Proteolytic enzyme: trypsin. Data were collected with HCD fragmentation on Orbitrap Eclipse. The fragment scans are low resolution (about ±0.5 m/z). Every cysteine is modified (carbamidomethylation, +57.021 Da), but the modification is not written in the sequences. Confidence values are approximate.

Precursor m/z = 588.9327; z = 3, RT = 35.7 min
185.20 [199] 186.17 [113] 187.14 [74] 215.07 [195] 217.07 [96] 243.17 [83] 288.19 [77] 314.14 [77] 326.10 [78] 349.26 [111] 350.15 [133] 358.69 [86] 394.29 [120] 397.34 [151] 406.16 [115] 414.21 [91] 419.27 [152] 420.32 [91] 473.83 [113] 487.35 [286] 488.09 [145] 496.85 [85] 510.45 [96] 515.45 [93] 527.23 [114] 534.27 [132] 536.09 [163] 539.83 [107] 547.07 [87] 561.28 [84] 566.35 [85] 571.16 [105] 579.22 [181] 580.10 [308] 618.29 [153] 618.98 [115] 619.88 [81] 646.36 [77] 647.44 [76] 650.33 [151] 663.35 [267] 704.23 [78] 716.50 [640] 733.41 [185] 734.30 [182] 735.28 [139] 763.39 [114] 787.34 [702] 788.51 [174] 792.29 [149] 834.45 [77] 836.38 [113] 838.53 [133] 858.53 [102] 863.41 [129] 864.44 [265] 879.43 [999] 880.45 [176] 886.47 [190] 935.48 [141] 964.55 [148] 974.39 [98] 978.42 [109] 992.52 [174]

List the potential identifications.
RSDQGGDAVSEEDMLR
Match confidence: 99%

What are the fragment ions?
y7+ = 879.43; b8+ = 787.34; b7+ = 716.50; b4+ or b10++ = 487.35; y5+ = 663.35; b9+ = 886.47; y7+ iso1 = 880.45; b8+ iso1 = 788.51; y3+ = 419.27; y6+ = 792.29; y4+ = 534.27; b8++ = 394.29; b5-NH3+ = 527.23; y8+ = 978.42; b7++ = 358.69; y13++ = 704.23; y2+ = 288.19; y5-NH3+ = 646.36

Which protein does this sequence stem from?
Ataxin-3 (Atxn3, Q9CVD2), residues 320 to 335.

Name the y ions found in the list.
y2, y3, y4, y5, y6, y7, y8 and y13.

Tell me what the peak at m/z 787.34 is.
The ion at m/z 787.34 is b8+, corresponding to the first 8 residues (RSDQGGDA), charge 1+.

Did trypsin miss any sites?
1 skipped, after R1.